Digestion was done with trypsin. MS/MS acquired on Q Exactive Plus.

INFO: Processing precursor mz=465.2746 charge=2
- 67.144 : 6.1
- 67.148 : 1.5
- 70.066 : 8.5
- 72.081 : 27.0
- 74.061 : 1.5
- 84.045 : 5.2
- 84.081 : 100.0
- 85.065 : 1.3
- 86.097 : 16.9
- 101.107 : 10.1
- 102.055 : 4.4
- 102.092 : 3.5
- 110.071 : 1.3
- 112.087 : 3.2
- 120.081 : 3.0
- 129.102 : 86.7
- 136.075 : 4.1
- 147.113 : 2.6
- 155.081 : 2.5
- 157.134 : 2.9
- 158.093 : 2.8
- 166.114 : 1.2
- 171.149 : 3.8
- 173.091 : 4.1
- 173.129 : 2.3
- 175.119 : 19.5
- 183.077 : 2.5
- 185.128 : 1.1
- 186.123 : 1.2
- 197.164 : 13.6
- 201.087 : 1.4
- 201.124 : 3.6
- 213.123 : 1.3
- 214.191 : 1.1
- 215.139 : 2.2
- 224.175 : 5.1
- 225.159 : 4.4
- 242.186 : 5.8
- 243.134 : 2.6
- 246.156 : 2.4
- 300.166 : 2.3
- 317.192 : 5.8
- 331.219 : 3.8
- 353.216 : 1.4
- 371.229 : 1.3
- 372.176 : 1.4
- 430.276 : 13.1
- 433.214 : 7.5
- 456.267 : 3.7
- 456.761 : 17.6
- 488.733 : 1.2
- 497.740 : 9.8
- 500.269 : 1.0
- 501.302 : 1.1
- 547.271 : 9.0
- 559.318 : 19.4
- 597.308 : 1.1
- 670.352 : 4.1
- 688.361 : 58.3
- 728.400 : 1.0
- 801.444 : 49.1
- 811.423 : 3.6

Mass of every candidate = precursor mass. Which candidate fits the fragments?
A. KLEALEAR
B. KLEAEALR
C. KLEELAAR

C

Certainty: almost certain
Fragment assignments: 84.045 -> immonium E-H2O | 84.081 -> immonium K-NH3 | 86.097 -> immonium L/I | 101.107 -> a1 | 102.055 -> immonium E | 112.087 -> immonium R-NH3 | 157.134 -> int(LA-CO) | 158.093 -> y1-NH3 | 175.119 -> y1 | 185.128 -> int(LA) | 214.191 -> a2 | 215.139 -> int(LE-CO) | 224.175 -> b2-H2O | 225.159 -> b2-NH3 | 242.186 -> b2 | 243.134 -> int(LE) | 246.156 -> y2 | 300.166 -> y3-NH3 | 317.192 -> y3 | 353.216 -> b3-H2O | 371.229 -> b3 | 372.176 -> int(LEE) | 430.276 -> y4 | 456.267 -> precursor-H2O 2+ | 456.761 -> precursor-NH3 2+ | 500.269 -> b4 | 559.318 -> y5 | 670.352 -> y6-H2O | 688.361 -> y6 | 801.444 -> y7